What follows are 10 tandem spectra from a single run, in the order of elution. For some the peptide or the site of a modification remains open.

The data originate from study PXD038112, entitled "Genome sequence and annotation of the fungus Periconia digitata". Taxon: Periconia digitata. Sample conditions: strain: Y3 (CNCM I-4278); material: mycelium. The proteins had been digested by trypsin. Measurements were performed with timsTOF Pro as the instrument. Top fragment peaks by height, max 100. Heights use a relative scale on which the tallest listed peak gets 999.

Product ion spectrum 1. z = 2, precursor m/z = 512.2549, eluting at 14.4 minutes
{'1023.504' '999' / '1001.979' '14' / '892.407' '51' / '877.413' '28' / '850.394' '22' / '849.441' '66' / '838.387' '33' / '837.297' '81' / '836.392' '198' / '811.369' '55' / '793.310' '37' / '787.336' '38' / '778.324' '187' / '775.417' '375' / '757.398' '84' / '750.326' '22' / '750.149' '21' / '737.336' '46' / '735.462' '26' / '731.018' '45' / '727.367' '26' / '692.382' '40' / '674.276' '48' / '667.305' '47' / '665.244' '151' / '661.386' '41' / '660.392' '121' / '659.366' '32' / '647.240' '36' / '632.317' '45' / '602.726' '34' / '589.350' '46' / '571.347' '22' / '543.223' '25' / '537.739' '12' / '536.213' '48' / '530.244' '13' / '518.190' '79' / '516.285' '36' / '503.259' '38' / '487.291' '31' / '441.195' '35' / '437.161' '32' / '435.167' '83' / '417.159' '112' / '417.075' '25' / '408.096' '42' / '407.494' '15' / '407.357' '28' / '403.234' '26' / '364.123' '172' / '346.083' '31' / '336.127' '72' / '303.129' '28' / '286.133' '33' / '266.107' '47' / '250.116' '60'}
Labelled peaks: 589.350: y5, 660.392: y6, 775.417: y7, 364.123: b3, 435.167: b4, 536.213: b5, 665.244: b6, 778.324: b7, 877.413: b8, 571.347: y5-H2O, 757.398: y7-H2O, 417.159: b4-H2O, 518.190: b5-H2O, 647.240: b6-H2O, 336.127: a3, 503.259: precursor-H2O++, 1023.504: precursor
Candidate: (-17.03)-QHDATELVK (confident, 99%)
Formula: C44H70N12O16
Calculated monoisotopic mass: 1022.5033 Da
Precursor mass error: -7.8 ppm
Cleavages seen: 7 of 8
Taxon: Periconia digitata
Order not shown by the fragments: Q1-H2

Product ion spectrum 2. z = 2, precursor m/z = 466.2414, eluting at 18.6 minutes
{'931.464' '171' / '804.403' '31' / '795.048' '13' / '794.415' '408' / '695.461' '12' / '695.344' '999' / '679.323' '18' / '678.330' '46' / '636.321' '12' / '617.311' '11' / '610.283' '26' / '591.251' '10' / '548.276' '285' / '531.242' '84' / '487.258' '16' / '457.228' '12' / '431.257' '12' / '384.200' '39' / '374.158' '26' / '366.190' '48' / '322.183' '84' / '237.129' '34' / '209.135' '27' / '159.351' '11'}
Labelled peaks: 322.183: y2, 548.276: y4, 695.344: y5, 794.415: y6, 237.129: b2, 384.200: b3, 610.283: b5, 531.242: y4-NH3, 366.190: b3-H2O, 209.135: a2, 457.228: precursor-H2O++, 931.464: precursor
Candidate: HVFPEFR (confident, 99%)
Formula: C45H62N12O10
Calculated monoisotopic mass: 930.4712 Da
Precursor mass error: -3.2 ppm
Cleavages seen: 4 of 6
Taxon: Periconia digitata
Order not shown by the fragments: P4-E5, F6-R7

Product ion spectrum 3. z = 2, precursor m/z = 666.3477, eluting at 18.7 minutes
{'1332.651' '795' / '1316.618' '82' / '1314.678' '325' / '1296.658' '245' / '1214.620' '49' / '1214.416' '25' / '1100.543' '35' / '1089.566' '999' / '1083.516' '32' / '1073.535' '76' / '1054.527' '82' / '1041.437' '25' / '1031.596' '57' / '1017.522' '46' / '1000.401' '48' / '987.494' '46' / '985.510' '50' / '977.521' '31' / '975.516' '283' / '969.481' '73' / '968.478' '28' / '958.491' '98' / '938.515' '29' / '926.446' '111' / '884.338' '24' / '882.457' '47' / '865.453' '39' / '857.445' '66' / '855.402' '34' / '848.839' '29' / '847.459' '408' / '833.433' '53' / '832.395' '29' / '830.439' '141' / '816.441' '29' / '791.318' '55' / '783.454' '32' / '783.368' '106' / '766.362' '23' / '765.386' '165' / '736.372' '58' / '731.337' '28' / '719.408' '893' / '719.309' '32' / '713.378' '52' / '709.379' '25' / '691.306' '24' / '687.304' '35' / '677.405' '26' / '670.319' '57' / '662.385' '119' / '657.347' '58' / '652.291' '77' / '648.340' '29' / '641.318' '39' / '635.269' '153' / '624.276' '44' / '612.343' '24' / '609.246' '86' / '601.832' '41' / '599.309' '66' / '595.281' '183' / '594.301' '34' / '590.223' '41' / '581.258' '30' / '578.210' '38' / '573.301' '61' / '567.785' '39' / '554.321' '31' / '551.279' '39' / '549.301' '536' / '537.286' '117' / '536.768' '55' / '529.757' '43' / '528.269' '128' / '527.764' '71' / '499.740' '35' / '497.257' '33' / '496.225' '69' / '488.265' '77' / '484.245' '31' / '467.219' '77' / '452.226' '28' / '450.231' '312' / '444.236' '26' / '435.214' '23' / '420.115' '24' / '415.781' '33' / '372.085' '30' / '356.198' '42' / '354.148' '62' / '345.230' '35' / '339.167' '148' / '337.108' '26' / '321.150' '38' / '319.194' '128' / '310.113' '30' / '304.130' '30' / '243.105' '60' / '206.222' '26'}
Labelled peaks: 319.194: y3, 450.231: y4, 549.301: y5, 662.385: y6, 719.408: y7, 847.459: y8, 975.516: y9, 488.265: y9++, 1089.566: y10, 601.832: y11++, 670.319: b6, 882.457: b8, 830.439: y8-NH3, 958.491: y9-NH3, 536.768: y10-NH3++, 339.167: b3-H2O, 467.219: b4-H2O, 595.281: b5-H2O, 652.291: b6-H2O, 765.386: b7-H2O, 766.362: b7-NH3, 865.453: b8-NH3, 657.347: precursor-H2O++, 243.105: internal-NQ, 304.130: internal-MTA, 484.245: internal-INQQ
Candidate: EINQQGIVMTAK (confident, 99%)
Formula: C56H98N16O19S
Calculated monoisotopic mass: 1330.6915 Da
Precursor mass error: -8.0 ppm
Cleavages seen: 9 of 11
Taxon: Periconia digitata
Order not shown by the fragments: T10-K12

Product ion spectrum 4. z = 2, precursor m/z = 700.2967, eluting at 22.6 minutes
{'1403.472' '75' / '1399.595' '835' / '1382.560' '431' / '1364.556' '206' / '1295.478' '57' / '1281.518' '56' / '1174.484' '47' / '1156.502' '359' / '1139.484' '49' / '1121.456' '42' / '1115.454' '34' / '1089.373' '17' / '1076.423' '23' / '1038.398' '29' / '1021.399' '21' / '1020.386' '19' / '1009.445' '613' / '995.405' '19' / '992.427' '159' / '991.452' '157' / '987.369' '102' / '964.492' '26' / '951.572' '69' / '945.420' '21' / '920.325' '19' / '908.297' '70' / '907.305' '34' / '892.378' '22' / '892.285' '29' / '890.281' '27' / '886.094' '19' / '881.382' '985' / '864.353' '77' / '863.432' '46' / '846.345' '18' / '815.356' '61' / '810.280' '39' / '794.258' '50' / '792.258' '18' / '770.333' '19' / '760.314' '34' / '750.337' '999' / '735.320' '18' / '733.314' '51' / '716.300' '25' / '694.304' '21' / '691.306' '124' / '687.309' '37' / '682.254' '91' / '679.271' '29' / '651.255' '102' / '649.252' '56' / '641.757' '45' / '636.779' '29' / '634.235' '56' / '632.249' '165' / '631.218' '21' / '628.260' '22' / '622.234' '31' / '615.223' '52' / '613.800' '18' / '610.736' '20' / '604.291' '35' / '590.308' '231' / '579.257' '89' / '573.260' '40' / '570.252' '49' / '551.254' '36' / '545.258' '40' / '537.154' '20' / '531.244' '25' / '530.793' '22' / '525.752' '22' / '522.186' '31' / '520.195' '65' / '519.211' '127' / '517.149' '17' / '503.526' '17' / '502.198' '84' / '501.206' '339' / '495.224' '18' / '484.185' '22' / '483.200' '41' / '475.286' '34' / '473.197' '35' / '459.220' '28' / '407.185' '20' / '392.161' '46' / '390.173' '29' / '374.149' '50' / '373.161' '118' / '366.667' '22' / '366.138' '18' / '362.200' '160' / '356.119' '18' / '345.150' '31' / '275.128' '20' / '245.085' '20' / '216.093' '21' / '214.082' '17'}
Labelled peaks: 362.200: y3, 475.286: y4, 590.308: y5, 750.337: y6, 881.382: y7, 1009.445: y8, 1156.502: y9, 519.211: b4, 810.280: b6, 1038.398: b8, 733.314: y6-NH3, 366.667: y6-H2O++, 864.353: y7-NH3, 991.452: y8-H2O, 992.427: y8-NH3, 1139.484: y9-NH3, 570.252: y9-NH3++, 501.206: b4-H2O, 502.198: b4-NH3, 632.249: b5-H2O, 792.258: b6-H2O, 907.305: b7-H2O, 908.297: b7-NH3, 1020.386: b8-H2O, 1121.456: b9-H2O, 216.093: a2, 691.306: precursor-H2O++, 390.173: internal-NFQ
Candidate: ENFQMC(+57.02)DITNK (confident, 99%)
Formula: C57H90N16O21S2
Calculated monoisotopic mass: 1398.5908 Da
Precursor mass error: -8.5 ppm
Cleavages seen: 7 of 10
Taxon: Periconia digitata
Order not shown by the fragments: E1-N2, T9-K11

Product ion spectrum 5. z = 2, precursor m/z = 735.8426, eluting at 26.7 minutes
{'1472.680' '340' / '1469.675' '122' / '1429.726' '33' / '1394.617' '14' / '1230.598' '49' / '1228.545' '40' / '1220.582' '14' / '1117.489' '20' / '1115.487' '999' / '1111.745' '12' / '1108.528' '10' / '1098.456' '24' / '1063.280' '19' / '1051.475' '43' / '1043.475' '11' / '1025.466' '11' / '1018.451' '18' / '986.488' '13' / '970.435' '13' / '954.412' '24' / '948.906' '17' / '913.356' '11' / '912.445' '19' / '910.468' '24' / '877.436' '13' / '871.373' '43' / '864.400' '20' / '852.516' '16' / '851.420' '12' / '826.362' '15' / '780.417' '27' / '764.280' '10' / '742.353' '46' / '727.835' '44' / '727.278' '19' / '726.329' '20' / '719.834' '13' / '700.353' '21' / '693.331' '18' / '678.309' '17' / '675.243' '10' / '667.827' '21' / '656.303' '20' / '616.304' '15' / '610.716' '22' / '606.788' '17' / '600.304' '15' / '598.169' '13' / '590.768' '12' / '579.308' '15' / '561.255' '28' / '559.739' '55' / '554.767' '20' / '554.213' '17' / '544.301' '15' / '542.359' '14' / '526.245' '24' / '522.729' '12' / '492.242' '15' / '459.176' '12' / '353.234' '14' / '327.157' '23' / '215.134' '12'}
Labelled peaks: 742.353: y6, 1115.487: y9, 1228.545: y10, 600.304: b5, 1098.456: y9-NH3
Candidate: EIIPM(+15.99)EYPYGSR (leaning, 75%)

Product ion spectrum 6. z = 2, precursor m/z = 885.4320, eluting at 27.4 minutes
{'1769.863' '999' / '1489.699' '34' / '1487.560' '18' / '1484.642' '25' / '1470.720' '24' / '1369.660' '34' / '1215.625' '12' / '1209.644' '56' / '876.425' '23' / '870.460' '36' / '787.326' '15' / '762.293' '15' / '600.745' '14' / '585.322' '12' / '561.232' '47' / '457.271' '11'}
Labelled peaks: 457.271: y5, 870.460: y9, 1209.644: y12, 1470.720: y14, 561.232: b5, 787.326: b7, 876.425: precursor-H2O++, 1769.863: precursor
Candidate: LGETC(+57.02)PELGLDQPGGVK (fairly confident, 90%)
Formula: C75H124N20O27S
Calculated monoisotopic mass: 1768.8666 Da
Precursor mass error: -9.7 ppm
Cleavages seen: 5 of 16
Taxon: Periconia digitata
Order not shown by the fragments: L1-E3, T4-C5, P6-E7, G9-Q12, P13-K17

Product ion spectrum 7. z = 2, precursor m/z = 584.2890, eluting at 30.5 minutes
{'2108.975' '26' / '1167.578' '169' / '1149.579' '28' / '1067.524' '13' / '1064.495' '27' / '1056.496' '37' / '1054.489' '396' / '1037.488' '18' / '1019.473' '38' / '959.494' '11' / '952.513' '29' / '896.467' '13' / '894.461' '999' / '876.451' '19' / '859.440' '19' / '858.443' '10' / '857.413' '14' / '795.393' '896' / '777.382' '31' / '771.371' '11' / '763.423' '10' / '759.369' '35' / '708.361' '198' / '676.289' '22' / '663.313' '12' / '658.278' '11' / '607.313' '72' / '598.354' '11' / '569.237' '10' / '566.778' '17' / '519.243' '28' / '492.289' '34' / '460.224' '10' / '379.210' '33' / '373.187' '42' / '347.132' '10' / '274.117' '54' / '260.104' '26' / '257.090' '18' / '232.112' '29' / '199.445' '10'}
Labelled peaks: 492.289: y4, 607.313: y5, 708.361: y6, 795.393: y7, 894.461: y8, 1054.489: y9, 274.117: b2, 373.187: b3, 676.289: b6, 777.382: y7-H2O, 876.451: y8-H2O, 658.278: b6-H2O, 771.371: b7-H2O, 1167.578: precursor, 260.104: internal-C(+57.02)V
Candidate: IC(+57.02)VSTDIFGR (confident, 99%)
Formula: C50H82N14O16S
Calculated monoisotopic mass: 1166.5754 Da
Precursor mass error: -10.2 ppm
Cleavages seen: 6 of 9
Taxon: Periconia digitata
Order not shown by the fragments: I7-R10

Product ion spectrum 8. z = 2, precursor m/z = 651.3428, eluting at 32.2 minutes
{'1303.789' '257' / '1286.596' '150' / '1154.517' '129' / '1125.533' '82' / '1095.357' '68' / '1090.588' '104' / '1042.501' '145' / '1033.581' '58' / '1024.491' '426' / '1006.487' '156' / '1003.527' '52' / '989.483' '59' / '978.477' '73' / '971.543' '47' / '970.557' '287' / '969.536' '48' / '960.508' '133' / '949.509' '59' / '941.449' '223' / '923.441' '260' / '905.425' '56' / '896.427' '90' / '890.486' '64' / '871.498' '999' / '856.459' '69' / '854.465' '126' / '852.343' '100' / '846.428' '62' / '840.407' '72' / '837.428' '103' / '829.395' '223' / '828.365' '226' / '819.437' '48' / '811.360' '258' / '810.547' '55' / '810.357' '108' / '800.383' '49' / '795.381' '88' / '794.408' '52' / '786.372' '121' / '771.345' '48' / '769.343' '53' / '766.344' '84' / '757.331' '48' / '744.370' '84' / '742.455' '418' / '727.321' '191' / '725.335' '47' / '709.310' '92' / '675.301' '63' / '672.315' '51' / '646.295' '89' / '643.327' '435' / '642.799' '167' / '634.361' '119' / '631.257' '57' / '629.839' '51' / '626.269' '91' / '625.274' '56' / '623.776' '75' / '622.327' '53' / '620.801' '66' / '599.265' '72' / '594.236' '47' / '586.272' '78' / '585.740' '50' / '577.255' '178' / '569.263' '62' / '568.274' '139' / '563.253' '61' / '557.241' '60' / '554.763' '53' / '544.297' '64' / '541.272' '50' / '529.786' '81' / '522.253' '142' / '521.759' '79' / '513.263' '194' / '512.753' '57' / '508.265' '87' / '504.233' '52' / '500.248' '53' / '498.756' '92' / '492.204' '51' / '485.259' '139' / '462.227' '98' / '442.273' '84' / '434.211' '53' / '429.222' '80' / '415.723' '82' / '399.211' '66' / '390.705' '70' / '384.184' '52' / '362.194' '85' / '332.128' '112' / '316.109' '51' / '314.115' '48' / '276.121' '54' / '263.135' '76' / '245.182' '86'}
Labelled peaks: 742.455: y7, 871.498: y8, 970.557: y9, 332.128: b3, 854.465: y8-NH3, 314.115: b3-H2O, 769.343: b7-H2O
Candidate: EAMVENLGALVR (fairly confident, 90%)
Formula: C55H96N16O18S
Calculated monoisotopic mass: 1300.6809 Da
Precursor mass error: -7.6 ppm
Cleavages seen: 3 of 11
Taxon: Periconia digitata
Order not shown by the fragments: E1-M3, N6-R12

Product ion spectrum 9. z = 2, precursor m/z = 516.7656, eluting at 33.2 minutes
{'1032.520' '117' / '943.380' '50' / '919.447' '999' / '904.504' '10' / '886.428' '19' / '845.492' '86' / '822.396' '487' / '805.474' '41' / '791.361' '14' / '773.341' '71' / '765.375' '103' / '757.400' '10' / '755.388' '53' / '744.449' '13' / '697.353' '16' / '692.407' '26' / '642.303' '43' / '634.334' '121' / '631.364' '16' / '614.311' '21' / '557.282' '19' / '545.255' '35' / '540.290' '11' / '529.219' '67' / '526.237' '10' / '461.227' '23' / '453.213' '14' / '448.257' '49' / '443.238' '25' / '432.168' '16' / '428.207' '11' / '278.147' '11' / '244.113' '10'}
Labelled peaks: 448.257: y4, 634.334: y5, 765.375: y6, 822.396: y7, 919.447: y8, 642.303: b6, 755.388: b7, 886.428: b8, 614.311: a6, 432.168: internal-GMWG, 529.219: internal-PGMWG
Candidate: LPGMWGIMK (confident, 99%)
Formula: C48H77N11O10S2
Calculated monoisotopic mass: 1031.5296 Da
Precursor mass error: -12.6 ppm
Cleavages seen: 8 of 8
Taxon: Periconia digitata
Order not shown by the fragments: none

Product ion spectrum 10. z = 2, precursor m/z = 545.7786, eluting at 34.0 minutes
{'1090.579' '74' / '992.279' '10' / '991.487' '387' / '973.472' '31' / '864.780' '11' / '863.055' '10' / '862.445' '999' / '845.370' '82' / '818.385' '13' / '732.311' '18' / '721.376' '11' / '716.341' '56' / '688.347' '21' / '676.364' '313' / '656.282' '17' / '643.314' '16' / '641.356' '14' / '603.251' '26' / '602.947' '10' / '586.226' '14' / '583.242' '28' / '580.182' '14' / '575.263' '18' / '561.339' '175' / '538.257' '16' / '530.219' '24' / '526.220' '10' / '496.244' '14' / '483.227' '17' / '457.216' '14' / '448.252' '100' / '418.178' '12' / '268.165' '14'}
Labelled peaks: 448.252: y4, 561.339: y5, 676.364: y6, 862.445: y7, 991.487: y8, 496.244: y8++, 530.219: b4, 643.314: b5, 973.472: y8-H2O
Candidate: VEWDIGMLK (confident, 99%)
Formula: C50H79N11O14S
Calculated monoisotopic mass: 1089.5529 Da
Precursor mass error: -9.4 ppm
Cleavages seen: 5 of 8
Taxon: Periconia digitata
Order not shown by the fragments: G6-K9